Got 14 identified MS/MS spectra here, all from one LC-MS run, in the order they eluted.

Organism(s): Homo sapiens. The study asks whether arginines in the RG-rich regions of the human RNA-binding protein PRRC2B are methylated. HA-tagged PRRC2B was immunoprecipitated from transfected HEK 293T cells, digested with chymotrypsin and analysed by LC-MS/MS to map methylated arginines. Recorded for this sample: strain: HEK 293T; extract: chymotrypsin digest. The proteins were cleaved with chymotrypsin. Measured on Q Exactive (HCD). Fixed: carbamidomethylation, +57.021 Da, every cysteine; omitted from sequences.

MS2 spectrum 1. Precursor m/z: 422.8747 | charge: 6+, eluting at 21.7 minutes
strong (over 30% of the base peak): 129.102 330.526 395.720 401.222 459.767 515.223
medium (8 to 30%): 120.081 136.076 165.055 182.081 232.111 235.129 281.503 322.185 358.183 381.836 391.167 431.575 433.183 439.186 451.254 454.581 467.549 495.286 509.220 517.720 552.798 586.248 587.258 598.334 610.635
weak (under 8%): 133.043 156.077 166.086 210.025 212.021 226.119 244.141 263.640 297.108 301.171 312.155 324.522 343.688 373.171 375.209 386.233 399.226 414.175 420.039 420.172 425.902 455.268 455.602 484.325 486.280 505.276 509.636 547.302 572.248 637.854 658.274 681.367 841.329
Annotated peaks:
y1 +F 166.086
y5 547.302
y7^2 +SR 395.720
y8^2 +K 459.767
y9^2 +A 495.286
y9^3 330.526
y10^2 +D 552.798
y12^2 +GL 637.854
y13^2 +S 681.367
y13^3 454.581
y17^3 610.635
b2 +RS 244.141
b3 +N 358.183
b4 +K 486.280
b9^2 517.720
b10^2 +H 586.248
b10^3 391.167
b12^2 +SG 658.274
b12^3 439.186
b14^3 +LD 515.223
y6-17^2 343.688
y8-17^2 451.254
b4-17^2 235.129
b5-17^2 263.640
precursor-17^6 420.039
internal SGLD 373.171
imm F 120.081
imm C(cam) 133.043
Likeliest peptide: RSNKGCSEDHSGLDAKSRGPRAF, 99%
Modifications: only the fixed ones
Chemical formula: C102H166N38O36S
Calculated monoisotopic mass: 2531.2048 Da
Backbone bonds with an ion: 14 of 22
Protein match: Protein PRRC2B (PRRC2B, Q5JSZ5)
Protein positions: 1179-1201
Species: Homo sapiens
Precursor neutral mass: 2531.205 Da
Residues the ladder does not order: R1-S2, G5-C6, S7-D9, S17-R18, G19-A22

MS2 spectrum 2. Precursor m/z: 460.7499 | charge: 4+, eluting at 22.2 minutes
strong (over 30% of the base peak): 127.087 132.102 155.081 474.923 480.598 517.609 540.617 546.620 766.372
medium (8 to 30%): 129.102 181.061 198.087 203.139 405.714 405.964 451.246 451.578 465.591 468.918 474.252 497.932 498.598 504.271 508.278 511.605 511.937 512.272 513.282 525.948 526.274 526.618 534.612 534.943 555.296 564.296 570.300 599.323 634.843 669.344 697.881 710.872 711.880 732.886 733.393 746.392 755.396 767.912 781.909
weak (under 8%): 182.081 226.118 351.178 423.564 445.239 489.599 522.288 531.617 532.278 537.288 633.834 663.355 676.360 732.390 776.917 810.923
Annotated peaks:
y1 +L 132.102
y2 +A 203.139
b10^2 522.288
b12^2 +PG 599.323
b14^2 +PG 676.360
b14^3 451.246
b15^2 +A 711.880
b15^3 474.923
b16^3 +Q 517.609
b17^3 +S 546.620
b18^3 +A 570.300
y12-18^2 555.296
b10-18^2 513.282
internal PGA 226.118
b14^3 iso1 451.578
Likeliest peptide: RATGGNRTKTPGPGAQSAL, 90%
Modifications: none
Chemical formula: C75H130N28O26
Calculated monoisotopic mass: 1838.9711 Da
Backbone bonds with an ion: 7 of 18
Protein match: Small ribosomal subunit protein uS11 (RPS14, P62263)
Protein positions: 98-116
Species: Homo sapiens
Precursor neutral mass: 1838.970 Da
Residues the ladder does not order: R1-T10, P11-G12, P13-G14

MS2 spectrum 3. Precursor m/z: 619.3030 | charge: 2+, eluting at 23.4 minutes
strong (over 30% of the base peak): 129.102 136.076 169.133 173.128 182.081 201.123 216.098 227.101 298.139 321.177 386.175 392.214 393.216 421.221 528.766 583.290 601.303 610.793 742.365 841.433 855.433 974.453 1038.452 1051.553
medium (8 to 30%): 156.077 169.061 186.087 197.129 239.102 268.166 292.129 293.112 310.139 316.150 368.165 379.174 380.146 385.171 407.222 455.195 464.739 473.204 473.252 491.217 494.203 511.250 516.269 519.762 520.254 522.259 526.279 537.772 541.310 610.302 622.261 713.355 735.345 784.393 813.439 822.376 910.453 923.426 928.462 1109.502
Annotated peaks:
y1 +Y 182.081
y2 +Q 310.139
y9 1109.502
b4 516.269
b6 +PE 742.365
b7 +V 841.433
b7^2 421.221
b8 +S 928.462
b8^2 464.739
b9^2 +Q 528.766
y2-18 292.129
y2-17 293.112
y3-17 380.146
b8-18 910.453
b9-18^2 519.762
b9-17^2 520.254
a7 813.439
precursor-18^2 610.302
precursor-17^2 610.793
internal APE 298.139
internal EVS 316.150
imm Y 136.076
Likeliest peptide: KCRAPEVSQY, 99%
Modifications: only the fixed ones
Chemical formula: C52H84N16O17S
Calculated monoisotopic mass: 1236.5921 Da
Backbone bonds with an ion: 6 of 9
Protein match: AP-2 complex subunit beta (AP2B1, P63010)
Protein positions: 917-926
Species: Homo sapiens
Precursor neutral mass: 1236.591 Da
Residues the ladder does not order: C2-A4, P5-E6

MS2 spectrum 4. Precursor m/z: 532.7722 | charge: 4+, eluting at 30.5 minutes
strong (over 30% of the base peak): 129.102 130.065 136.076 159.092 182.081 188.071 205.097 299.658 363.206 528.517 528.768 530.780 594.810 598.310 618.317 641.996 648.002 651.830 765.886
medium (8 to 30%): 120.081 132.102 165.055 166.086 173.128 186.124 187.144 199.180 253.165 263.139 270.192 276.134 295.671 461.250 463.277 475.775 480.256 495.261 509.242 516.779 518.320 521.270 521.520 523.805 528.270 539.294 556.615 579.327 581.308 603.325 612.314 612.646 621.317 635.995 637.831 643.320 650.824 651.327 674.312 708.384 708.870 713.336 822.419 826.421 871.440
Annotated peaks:
y1 +W 205.097
y2 +A 276.134
y4 +GK 461.250
y5 +H 598.310
y5^2 299.658
y6 +D 713.336
y7 +L 826.421
b6^2 363.206
b8^2 +YT 495.261
b9^2 +A 530.780
b10^2 +Q 594.810
b11^2 +N 651.830
b13^2 +LD 765.886
b14^3 +H 556.615
b16^3 +GK 618.317
b17^3 +A 641.996
b7-17 871.440
b11-17^2 643.320
precursor-18^4 528.270
precursor-17^4 528.517
internal GK 186.124
imm Y 136.076
imm W 159.092
precursor-17^4 iso1 528.768
Likeliest peptide: TRVRPDYTAQNLDHGKAW, 99%
Modifications: none
Chemical formula: C93H142N30O28
Calculated monoisotopic mass: 2127.0610 Da
Backbone bonds with an ion: 10 of 17
Protein match: Small ribosomal subunit protein mS34 (MRPS34, P82930)
Protein positions: 98-115
Species: Homo sapiens
Precursor neutral mass: 2127.060 Da
Residues the ladder does not order: T1-D6, Y7-T8, G15-K16

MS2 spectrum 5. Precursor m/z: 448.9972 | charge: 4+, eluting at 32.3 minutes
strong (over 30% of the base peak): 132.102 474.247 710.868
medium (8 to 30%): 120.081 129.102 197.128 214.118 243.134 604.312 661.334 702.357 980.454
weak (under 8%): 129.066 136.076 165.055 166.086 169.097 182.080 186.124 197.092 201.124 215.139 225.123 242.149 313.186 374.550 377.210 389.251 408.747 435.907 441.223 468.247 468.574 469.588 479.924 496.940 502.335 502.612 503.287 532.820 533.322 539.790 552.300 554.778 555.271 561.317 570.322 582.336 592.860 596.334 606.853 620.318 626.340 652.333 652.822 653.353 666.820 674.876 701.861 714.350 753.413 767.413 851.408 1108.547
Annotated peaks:
y1 +L 132.102
b2 +VN 214.118
b3 +V 313.186
b5 +KE 570.322
b9^2 539.790
b10^2 +I 596.334
b11^2 +N 653.353
b11^3 435.907
b12^2 +D 710.868
b12^3 474.247
b13^2 +I 767.413
y2-18 242.149
y2-17 243.134
b2-17 197.092
b12-18^2 701.861
b12-17^2 702.357
a2 186.124
Likeliest peptide: VNVKEHSRQINDIQL, 99%
Modifications: none
Chemical formula: C76H129N25O25
Calculated monoisotopic mass: 1791.9591 Da
Backbone bonds with an ion: 9 of 14
Protein match: Eukaryotic translation initiation factor 3 subunit I (EIF3I, Q13347)
Protein positions: 182-196
Species: Homo sapiens
Precursor neutral mass: 1791.960 Da
Residues the ladder does not order: V1-N2, K4-E5, H6-Q9

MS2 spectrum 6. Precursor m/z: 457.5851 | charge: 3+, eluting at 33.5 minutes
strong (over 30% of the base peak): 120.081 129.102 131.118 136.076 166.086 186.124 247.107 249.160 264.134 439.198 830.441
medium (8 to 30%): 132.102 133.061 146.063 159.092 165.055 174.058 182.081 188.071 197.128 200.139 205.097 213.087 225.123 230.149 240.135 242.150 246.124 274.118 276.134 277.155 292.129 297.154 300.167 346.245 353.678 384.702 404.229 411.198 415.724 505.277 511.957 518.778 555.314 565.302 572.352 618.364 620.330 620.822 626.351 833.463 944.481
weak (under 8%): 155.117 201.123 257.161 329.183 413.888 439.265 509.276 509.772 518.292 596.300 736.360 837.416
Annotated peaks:
y1 +W 205.097
y2 +A 276.134
y3 +K 404.229
y4 +T 505.277
y5 +I 618.364
y7 +PD 830.441
y7^2 415.724
y8 +N 944.481
y10^2 +GK 565.302
b2 +LQ 242.150
y11-18^2 620.330
y11-17^2 620.822
b2-17 225.123
b7-17 736.360
imm W 159.092
Likeliest peptide: LQGKNPDITKAW, 99%
Modifications: none
Chemical formula: C62H99N17O18
Calculated monoisotopic mass: 1369.7354 Da
Backbone bonds with an ion: 8 of 11
Protein match: Arginine--tRNA ligase, cytoplasmic (RARS1, P54136)
Protein positions: 297-308
Species: Homo sapiens
Precursor neutral mass: 1369.733 Da
Residues the ladder does not order: L1-Q2, G3-K4, P6-D7

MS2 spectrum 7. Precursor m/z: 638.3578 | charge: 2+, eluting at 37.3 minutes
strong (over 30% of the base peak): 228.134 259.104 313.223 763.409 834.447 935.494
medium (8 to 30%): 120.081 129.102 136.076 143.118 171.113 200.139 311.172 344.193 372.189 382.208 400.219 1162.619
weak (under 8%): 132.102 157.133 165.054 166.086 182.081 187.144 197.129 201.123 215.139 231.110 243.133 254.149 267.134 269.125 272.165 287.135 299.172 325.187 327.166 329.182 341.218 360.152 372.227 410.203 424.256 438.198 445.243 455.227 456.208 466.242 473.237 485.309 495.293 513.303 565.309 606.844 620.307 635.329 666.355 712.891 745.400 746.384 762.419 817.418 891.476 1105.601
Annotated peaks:
y1 +Y 182.081
y3 +RQ 466.242
y4 +V 565.309
y5 +T 666.355
y6 +P 763.409
y6^2 382.208
y7 +A 834.447
y8 +T 935.494
y10 +GI 1105.601
y11 +G 1162.619
b2 +IG 171.113
b3 +G 228.134
b4 +I 341.218
b6 +TA 513.303
y6-18 745.400
y6-17 746.384
y7-17 817.418
b5-18 424.256
b6-18 495.293
a2 143.118
a3 200.139
a4 313.223
a6 485.309
internal IT-28 187.144
internal IT-18 197.129
internal TV 201.123
internal IT 215.139
internal GGIT 329.182
imm Y 136.076
Likeliest peptide: IGGITAPTVRQY, 99%
Modifications: none
Chemical formula: C57H94N16O17
Calculated monoisotopic mass: 1274.6983 Da
Backbone bonds with an ion: 10 of 11
Protein match: Phosphatidylserine synthase 1 (PTDSS1, P48651)
Protein positions: 327-338
Species: Homo sapiens
Precursor neutral mass: 1274.701 Da
Residues the ladder does not order: R10-Q11

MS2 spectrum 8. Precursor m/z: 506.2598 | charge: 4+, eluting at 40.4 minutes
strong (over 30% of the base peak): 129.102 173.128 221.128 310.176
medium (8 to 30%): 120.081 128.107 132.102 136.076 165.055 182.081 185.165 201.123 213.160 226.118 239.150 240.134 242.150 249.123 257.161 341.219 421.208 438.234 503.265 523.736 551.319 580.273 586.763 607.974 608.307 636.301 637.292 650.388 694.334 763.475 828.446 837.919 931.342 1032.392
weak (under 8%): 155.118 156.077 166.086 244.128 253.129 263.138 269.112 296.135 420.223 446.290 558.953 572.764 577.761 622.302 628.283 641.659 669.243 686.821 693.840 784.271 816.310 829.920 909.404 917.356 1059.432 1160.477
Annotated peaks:
y1 +Y 182.081
y2 +K 310.176
y3 +Q 438.234
y4 +I 551.319
y5 +V 650.388
y6 +I 763.475
y7^2 +K 446.290
y14^2 837.919
y14^3 558.953
y15^3 +F 607.974
y16^3 +T 641.659
b2 +VT 201.123
b8 917.356
b12^2 686.821
y3-18 420.223
y3-17 421.208
a2 173.128
internal VIQ 341.219
imm F 120.081
imm Y 136.076
y15^3 iso1 608.307
Likeliest peptide: VTFDDHDSVDKIVIQKY, 99%
Modifications: none
Chemical formula: C91H140N22O30
Calculated monoisotopic mass: 2021.0106 Da
Backbone bonds with an ion: 11 of 16
Precursor neutral mass: 2021.010 Da
Residues the ladder does not order: D4-S8, V9-D10

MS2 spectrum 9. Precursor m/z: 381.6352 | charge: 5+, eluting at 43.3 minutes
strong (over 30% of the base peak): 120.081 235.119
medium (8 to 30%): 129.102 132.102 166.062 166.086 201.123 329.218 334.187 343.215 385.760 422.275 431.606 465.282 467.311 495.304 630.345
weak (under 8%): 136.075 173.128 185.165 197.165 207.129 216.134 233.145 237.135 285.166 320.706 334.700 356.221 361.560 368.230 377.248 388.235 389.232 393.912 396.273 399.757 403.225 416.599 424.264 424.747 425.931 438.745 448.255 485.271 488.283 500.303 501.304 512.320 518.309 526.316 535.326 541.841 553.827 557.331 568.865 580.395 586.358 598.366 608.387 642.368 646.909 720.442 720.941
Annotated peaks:
y1 +L 132.102
y3 +HV 368.230
y4 +P 465.282
y4^2 233.145
y9^2 518.309
y10^2 +A 553.827
b3 +KIS 329.218
b5 +KE 586.358
b6^2 +V 343.215
b7^2 +L 399.757
b10^2 +AGR 541.841
b10^3 361.560
b11^3 +P 393.912
b12^2 +L 646.909
b12^3 431.606
b13^2 +F 720.442
b5-17^2 285.166
b6-17^2 334.700
internal IS-28 173.128
internal IS 201.123
internal SK 216.134
internal PH 235.119
internal HV 237.135
internal PHV 334.187
internal GRPL 424.264
imm F 120.081
b13^2 iso1 720.941
Likeliest peptide: KISKEVLAGRPLFPHVL, 99%
Modifications: none
Chemical formula: C90H150N24O21
Calculated monoisotopic mass: 1903.1407 Da
Backbone bonds with an ion: 11 of 16
Protein match: Heterogeneous nuclear ribonucleoprotein U (HNRNPU, Q00839)
Protein positions: 433-449
Species: Homo sapiens
Precursor neutral mass: 1903.140 Da
Residues the ladder does not order: K1-S3, K4-E5, G9-R10, H15-V16

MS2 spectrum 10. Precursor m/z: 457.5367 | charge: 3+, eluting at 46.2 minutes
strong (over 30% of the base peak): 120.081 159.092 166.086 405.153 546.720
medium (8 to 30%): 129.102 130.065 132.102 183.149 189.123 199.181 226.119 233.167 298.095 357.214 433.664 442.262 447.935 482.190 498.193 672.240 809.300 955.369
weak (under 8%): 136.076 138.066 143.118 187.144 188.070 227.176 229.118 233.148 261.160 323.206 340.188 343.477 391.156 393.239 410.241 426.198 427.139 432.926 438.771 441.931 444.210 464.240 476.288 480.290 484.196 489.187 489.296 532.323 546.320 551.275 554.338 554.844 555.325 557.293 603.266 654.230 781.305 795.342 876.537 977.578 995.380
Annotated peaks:
y1 +F 166.086
b2 +HC 298.095
b3 +E 427.139
b6 +SSA 672.240
b7 +H 809.300
b7^2 405.153
b8 +W 995.380
b8^2 498.193
b9^2 +P 546.720
b10^2 +I 603.266
y2-18 261.160
b6-18 654.230
b8-18^2 489.187
a7 781.305
imm F 120.081
imm W 159.092
Likeliest peptide: HCESSAHWPIF, 99%
Modifications: only the fixed ones
Chemical formula: C62H83N17O17S
Calculated monoisotopic mass: 1369.5874 Da
Backbone bonds with an ion: 7 of 10
Protein match: Eukaryotic translation initiation factor 3 subunit B (EIF3B, P55884)
Protein positions: 419-429
Species: Homo sapiens
Precursor neutral mass: 1369.588 Da
Residues the ladder does not order: H1-C2, S4-A6

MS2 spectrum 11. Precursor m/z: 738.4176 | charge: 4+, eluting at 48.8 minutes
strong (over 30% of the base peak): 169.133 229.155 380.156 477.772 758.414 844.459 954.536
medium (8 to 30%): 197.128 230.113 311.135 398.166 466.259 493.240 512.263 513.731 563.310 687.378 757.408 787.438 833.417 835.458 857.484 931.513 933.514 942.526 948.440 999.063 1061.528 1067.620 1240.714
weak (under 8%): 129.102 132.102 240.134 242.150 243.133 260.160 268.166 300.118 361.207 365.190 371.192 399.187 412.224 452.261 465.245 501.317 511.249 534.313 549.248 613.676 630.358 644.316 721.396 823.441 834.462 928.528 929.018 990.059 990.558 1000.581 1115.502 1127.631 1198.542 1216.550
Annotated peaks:
y1 +L 132.102
y4 +RNV 501.317
y5 +E 630.358
y6 +G 687.378
y7 +A 758.414
y8 +V 857.484
y9 +P 954.536
y9^2 477.772
y10 +L 1067.620
y10^2 534.313
y18^2 1000.581
b7 757.408
b14^2 787.438
b15^2 +N 844.459
b15^3 563.310
b17^2 +PV 942.526
b18^2 +L 999.063
b2-18 240.134
b15-18^2 835.458
b18-18^2 990.059
b18-17^2 990.558
internal PV-28 169.133
internal PV 197.128
internal LE 243.133
internal PVA 268.166
Likeliest peptide: EKGLESLPPLRPQQNPVLPVAGERNVL, 99%
Modifications: none
Chemical formula: C131H220N38O39
Calculated monoisotopic mass: 2949.6400 Da
Backbone bonds with an ion: 12 of 26
Protein match: Methionine--tRNA ligase, cytoplasmic (MARS1, P56192)
Protein positions: 241-267
Species: Homo sapiens
Precursor neutral mass: 2949.641 Da
Residues the ladder does not order: E1-L7, L10-Q14, P16-V17, R24-V26

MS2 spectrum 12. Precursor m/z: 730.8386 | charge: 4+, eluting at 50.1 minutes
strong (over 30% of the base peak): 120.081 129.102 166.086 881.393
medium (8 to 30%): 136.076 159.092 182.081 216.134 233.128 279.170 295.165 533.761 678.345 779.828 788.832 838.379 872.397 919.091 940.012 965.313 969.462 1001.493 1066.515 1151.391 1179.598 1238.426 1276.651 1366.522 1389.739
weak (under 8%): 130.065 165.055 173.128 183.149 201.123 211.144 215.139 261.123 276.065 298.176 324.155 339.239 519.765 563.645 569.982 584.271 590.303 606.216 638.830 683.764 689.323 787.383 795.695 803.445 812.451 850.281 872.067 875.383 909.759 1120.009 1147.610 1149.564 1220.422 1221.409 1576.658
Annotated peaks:
y1 +F 166.086
y2 +L 279.170
b2 +CD 276.065
b5 +KSD 606.216
b7 +ED 850.281
b8 +D 965.313
b9 +W 1151.391
b10 +S 1238.426
b11 +K 1366.522
b11^2 683.764
b13 +PL 1576.658
b13^2 788.832
b20^3 795.695
b21^3 +Q 838.379
b22^3 +E 881.393
b23^3 +L 919.091
b10-18 1220.422
b10-17 1221.409
b13-18^2 779.828
b19-17^2 1120.009
internal PL-28 183.149
internal PL 211.144
internal KS 216.134
internal KPL 339.239
imm F 120.081
imm W 159.092
Likeliest peptide: CDKSDEDDWSKPLPPSERLEQELF, 99%
Modifications: only the fixed ones
Chemical formula: C126H190N32O46S
Calculated monoisotopic mass: 2919.3233 Da
Backbone bonds with an ion: 12 of 23
Protein match: ATP-dependent RNA helicase DDX3X (DDX3X, O00571)
Protein positions: 128-151
Species: Homo sapiens
Precursor neutral mass: 2919.325 Da
Residues the ladder does not order: C1-D2, K3-D5, E6-D7, P12-L13, P14-E20

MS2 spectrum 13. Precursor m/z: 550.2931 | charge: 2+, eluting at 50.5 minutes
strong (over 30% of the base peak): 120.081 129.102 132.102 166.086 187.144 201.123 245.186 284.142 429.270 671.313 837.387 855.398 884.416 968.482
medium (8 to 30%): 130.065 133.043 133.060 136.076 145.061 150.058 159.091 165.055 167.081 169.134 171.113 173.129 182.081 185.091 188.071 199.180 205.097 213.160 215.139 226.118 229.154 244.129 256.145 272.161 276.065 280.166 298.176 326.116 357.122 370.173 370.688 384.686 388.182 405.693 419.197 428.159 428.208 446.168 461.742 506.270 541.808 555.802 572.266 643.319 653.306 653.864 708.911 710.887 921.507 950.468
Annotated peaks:
y1 +L 132.102
y2 +L 245.186
y4 +PS 429.270
b2 +GS 145.061
b4 +DK 388.182
b6 +PW 671.313
b7^2 +P 384.686
b8 +S 855.398
b9 +L 968.482
b4-18 370.173
b6-18 653.306
b8-18 837.387
b8-18^2 419.197
b9-18 950.468
a6 643.319
internal PSL-18 280.166
internal PSL 298.176
imm W 159.091
Likeliest peptide: GSDKPWPSLL, 99%
Modifications: none
Chemical formula: C51H78N12O15
Calculated monoisotopic mass: 1098.5710 Da
Backbone bonds with an ion: 6 of 9
Protein match: NF-kappa-B-activating protein (NKAP, Q8N5F7)
Protein positions: 109-118
Species: Homo sapiens
Precursor neutral mass: 1098.572 Da
Residues the ladder does not order: G1-S2, D3-K4, P5-W6

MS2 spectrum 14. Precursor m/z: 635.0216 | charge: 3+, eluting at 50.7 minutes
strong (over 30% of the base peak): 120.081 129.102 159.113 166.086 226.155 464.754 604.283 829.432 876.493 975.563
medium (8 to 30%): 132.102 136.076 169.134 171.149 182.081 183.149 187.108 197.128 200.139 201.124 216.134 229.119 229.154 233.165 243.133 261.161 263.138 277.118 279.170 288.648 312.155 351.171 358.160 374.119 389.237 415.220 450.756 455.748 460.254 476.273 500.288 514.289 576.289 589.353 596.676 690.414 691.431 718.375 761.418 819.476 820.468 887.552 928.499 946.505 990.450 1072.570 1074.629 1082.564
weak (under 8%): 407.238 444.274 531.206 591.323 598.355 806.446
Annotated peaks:
y1 +L 132.102
y7 819.476
y8 +G 876.493
y9 +V 975.563
y10 +V 1074.629
b5 604.283
b6^2 +P 351.171
b7 +K 829.432
b7^2 415.220
b8 +V 928.499
b8^2 464.754
b9^2 +V 514.289
y5-17 598.355
b8-18^2 455.748
a5 576.289
internal PK 226.155
imm F 120.081
Likeliest peptide: DGRQFPKVVGGFDRVLL, 90%
Modifications: none
Chemical formula: C87H139N25O23
Calculated monoisotopic mass: 1902.0476 Da
Backbone bonds with an ion: 7 of 16
Protein match: 28S rRNA (cytosine(4447)-C(5))-methyltransferase (NOP2, P46087)
Protein positions: 443-459
Species: Homo sapiens
Precursor neutral mass: 1902.043 Da
Residues the ladder does not order: D1-F5, G11-L16